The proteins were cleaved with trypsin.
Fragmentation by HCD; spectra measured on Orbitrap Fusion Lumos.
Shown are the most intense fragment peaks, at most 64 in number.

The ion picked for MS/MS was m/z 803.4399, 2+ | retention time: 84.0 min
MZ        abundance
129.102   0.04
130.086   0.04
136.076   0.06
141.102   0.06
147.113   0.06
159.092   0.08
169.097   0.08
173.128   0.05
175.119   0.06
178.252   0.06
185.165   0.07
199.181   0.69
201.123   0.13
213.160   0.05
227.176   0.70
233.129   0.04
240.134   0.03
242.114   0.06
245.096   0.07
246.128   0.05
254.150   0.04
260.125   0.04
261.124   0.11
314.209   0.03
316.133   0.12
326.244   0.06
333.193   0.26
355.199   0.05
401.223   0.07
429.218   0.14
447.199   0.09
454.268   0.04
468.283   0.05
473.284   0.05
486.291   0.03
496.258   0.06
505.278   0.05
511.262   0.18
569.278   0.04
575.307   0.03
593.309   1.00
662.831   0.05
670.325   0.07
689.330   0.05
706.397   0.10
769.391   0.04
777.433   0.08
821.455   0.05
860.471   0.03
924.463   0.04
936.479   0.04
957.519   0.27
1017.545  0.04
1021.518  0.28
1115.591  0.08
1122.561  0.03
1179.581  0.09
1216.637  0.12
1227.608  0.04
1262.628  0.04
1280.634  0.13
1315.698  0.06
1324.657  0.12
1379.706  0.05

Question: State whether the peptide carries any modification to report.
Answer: Reportable modification: yes; oxidation on M8.

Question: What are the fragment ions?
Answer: 147.11 y1 +K; 333.19 y2 +W; 496.26 y3 +Y; 593.31 y4 +P; 706.40 y5 +L; 777.43 y6 +A; 924.46 y7 +M(ox); 1021.52 y8 +P; 511.26 y8²⁺; 1122.56 y9 +T; 1179.58 y10 +G; 1280.63 y11 +T; 1379.71 y12 +V; 227.18 b2 +IL; 326.24 b3 +V; 129.10 y1-H2O; 130.09 y1-NH3; 860.47 y7-CH4SO; 957.52 y8-CH4SO; 1115.59 y10-CH4SO; 1216.64 y11-CH4SO; 1262.63 y11-H2O; 1315.70 y12-CH4SO; 199.18 a2; 173.13 internal-VT-CO; 185.17 internal-LV-CO; 201.12 internal-VT; 213.16 internal-LV; 233.13 internal-PY-CO; 242.11 internal-TGT-H2O; 245.10 internal-PM(ox); 260.13 internal-TGT; 261.12 internal-PY; 314.21 internal-LVT; 316.13 internal-PM(ox)A; 429.22 internal-PM(ox)AL; 689.33 internal-PM(ox)ALPY; 136.08 immonium Y; 159.09 immonium W

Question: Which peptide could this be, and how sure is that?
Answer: ILVTGTPM(ox)ALPYWK 0.99
Apparently also in the isolation window: APLPGSFDYAAVEIR [z=2] - 169.10 b2; 175.12 y1; 821.46 y7; 936.48 y8; 1227.61 y11; 1324.66 y12